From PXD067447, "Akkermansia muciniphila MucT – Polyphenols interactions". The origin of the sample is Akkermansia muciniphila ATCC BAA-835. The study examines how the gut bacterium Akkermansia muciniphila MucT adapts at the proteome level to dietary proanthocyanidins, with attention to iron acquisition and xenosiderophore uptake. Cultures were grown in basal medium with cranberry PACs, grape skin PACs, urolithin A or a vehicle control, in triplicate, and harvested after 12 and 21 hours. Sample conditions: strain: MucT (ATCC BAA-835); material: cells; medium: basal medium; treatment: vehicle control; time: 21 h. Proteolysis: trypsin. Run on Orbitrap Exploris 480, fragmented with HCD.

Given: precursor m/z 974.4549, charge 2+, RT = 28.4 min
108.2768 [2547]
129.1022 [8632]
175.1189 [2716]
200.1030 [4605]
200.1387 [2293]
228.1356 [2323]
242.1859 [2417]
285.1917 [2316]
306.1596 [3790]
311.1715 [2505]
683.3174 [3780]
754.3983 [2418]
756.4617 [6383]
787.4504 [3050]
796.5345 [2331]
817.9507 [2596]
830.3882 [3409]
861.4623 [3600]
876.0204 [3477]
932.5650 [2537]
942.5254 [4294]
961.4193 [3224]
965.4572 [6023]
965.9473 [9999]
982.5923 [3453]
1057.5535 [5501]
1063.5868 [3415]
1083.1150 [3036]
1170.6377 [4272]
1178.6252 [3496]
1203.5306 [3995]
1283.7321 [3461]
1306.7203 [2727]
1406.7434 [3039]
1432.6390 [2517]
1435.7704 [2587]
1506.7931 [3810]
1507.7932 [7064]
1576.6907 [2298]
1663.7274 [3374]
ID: KGVSGSTQNQMFTFEMR, confident
Modified residues: none
Molecular formula: C82H130N24O27S2
Calculated mass: 1946.8979 Da
Precursor mass error: -1.3 ppm
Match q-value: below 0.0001
Taxon: Akkermansia muciniphila
Peak assignments: 175.1189 is y1; 306.1596 is y2; 683.3174 is y5; 830.3882 is y6; 961.4193 is y7; 1203.5306 is y9; 1432.6390 is y11; 1576.6907 is y13; 1663.7274 is y14; 285.1917 is b3; 965.4572 is precursor-H2O 2+; 965.9473 is precursor-NH3 2+
Probably mixed in: AQLKAEKDYIGLTMLPR (2+, m/z 974.04): 200.1030 is b2; 787.4504 is y7; 1178.6252 is y10; 1306.7203 is y11; 1435.7704 is y12; 1506.7931 is y13